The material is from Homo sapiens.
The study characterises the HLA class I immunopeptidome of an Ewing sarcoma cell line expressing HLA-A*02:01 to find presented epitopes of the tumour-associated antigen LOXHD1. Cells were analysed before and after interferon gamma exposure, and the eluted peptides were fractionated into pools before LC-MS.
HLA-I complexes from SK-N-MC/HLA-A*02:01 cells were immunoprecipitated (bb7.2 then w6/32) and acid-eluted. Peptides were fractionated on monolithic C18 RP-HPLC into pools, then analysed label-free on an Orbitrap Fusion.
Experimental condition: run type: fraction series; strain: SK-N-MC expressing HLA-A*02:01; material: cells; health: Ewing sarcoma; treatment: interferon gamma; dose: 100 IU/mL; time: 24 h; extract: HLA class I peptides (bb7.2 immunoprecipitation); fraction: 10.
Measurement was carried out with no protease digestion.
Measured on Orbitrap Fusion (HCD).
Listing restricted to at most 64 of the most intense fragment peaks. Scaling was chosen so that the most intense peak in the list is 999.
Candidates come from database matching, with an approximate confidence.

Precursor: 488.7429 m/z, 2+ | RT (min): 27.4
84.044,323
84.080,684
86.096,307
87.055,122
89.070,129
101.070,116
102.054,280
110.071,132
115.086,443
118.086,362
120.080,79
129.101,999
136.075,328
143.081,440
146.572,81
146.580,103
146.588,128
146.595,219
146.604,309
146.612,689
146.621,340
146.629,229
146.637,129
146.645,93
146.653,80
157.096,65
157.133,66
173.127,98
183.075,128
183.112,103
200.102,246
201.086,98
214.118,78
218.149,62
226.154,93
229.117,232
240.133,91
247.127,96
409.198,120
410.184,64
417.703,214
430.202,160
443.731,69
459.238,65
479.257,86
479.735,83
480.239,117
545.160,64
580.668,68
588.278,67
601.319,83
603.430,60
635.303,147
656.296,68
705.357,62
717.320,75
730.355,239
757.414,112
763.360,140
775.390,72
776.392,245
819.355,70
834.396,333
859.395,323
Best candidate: AAAQKMEEV (prob. 99%)
Modifications: none | Formula: C40H69N11O15S | Explained intensity: 40% | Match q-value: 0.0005 | Protein match: Pseudouridylate synthase RPUSD2 (RPUSD2, Q8IZ73) | Species: Homo sapiens
Marked peaks: [(118.086, "y1"), (247.127, "y2"), (635.303, "y5"), (763.360, "y6"), (834.396, "y7"), (417.703, "y7^2+"), (143.081, "b2"), (214.118, "b3"), (730.355, "b7"), (859.395, "b8"), (430.202, "b8^2+"), (229.117, "y2-H2O"), (115.086, "a2"), (479.735, "precursor-H2O^2+"), (459.238, "AQKM internal"), (84.044, "E-H2O immonium"), (84.080, "K-NH3 immonium"), (101.070, "Q immonium"), (102.054, "E immonium")]